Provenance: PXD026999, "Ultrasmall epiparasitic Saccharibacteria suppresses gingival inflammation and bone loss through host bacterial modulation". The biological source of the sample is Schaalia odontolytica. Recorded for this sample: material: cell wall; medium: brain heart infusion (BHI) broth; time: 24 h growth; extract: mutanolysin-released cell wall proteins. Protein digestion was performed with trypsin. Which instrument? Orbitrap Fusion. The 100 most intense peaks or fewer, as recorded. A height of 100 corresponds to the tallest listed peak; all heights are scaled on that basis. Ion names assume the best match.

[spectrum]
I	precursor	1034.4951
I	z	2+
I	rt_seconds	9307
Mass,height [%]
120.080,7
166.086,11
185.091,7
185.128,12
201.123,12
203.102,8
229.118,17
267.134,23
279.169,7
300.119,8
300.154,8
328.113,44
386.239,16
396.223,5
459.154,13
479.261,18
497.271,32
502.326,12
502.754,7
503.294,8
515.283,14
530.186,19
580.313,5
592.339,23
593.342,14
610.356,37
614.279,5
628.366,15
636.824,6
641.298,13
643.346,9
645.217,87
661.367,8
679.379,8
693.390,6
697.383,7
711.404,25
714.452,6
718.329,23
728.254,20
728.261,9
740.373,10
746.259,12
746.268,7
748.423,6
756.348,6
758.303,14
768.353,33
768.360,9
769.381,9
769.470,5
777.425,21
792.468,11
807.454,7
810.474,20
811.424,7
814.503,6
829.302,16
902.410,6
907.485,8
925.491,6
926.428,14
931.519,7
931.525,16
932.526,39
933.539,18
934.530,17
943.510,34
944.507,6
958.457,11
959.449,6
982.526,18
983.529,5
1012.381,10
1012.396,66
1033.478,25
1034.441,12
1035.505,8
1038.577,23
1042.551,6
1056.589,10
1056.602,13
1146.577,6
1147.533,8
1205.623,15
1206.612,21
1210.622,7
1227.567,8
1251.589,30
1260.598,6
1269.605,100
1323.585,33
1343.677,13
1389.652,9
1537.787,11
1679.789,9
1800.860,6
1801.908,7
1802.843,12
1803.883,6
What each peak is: 120.080 imm(F); 166.086 y1; 185.128 b2; 267.134 y2; 328.113 internal-PDD; 396.223 b5-H2O; 459.154 internal-PDDM; 497.271 b6-H2O; 515.283 b6; 610.356 b7-H2O; 628.366 b7; 645.217 internal-PDDMAD; 711.404 b8-H2O; 810.474 b9-H2O; 925.491 b10-H2O; 943.510 b10; 944.507 b10 iso1; 1012.396 y9; 1038.577 b11-H2O; 1056.589 b11
Match: LAAGTTITVDLPDDMADTTF, strong, 90%
Calculated monoisotopic mass: 2066.9718 Da
Precursor mass error: +1.9 ppm
Share of listed intensity explained: 32%
Bonds covered: 7 of 19
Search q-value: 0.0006
From protein: Gram-positive cocci surface proteins LPxTG domain-containing protein (APY09_05295, A0A0V8RS71)
Specificity: one end was not made by the enzyme